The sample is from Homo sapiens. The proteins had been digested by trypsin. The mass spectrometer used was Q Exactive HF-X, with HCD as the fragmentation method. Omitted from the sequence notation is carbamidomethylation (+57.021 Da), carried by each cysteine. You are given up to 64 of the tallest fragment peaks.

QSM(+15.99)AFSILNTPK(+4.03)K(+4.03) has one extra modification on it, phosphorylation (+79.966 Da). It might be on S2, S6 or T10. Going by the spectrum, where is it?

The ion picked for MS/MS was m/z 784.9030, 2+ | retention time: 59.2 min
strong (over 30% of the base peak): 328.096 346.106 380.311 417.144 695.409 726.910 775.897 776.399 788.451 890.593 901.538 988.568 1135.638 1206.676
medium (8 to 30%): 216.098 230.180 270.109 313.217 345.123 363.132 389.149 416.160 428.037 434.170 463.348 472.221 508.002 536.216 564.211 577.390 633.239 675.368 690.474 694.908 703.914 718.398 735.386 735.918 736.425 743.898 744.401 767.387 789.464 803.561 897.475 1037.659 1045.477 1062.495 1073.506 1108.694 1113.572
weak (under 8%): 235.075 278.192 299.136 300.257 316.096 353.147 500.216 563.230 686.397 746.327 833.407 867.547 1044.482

y5 at 675.368, y6 at 788.451 and y7 at 901.538 can be matched with the modification on T10, but not with it on S6. For y6 at 788.451, y8 at 988.568 and y9 at 1135.638, T10 gives a match and placement on S2 gives none. The site is T10, that is, QSM(+15.99)AFSILNT(+79.97)PK(+4.03)K(+4.03).

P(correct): 99%
Matched peaks: y8 988.568, b3-NH3 346.106, b4-NH3 417.144, y3 380.311, y8-H3PO4 890.593, y9 1135.638, y6 788.451, precursor-H2O++ iso1 776.399, y10 1206.676, precursor-H2O++ 775.897, y7 901.538, y9-H3PO4 1037.659, y4-H3PO4 463.348, int. PK(+4.03) 230.180, y6-H3PO4 690.474, y10-H3PO4 1108.694, y5-H3PO4 577.390, b2 216.098, y5 675.368, b5-NH3 564.211, precursor-H3PO4++ iso1 736.425, precursor-H3PO4++ 735.918, b3 363.132, b3-H2O 345.123, y7-H3PO4 803.561, b4-H2O 416.160, b4 434.170, b5-H2O 563.230, int. SM(+15.99) 235.075, b3-CH4SO 299.136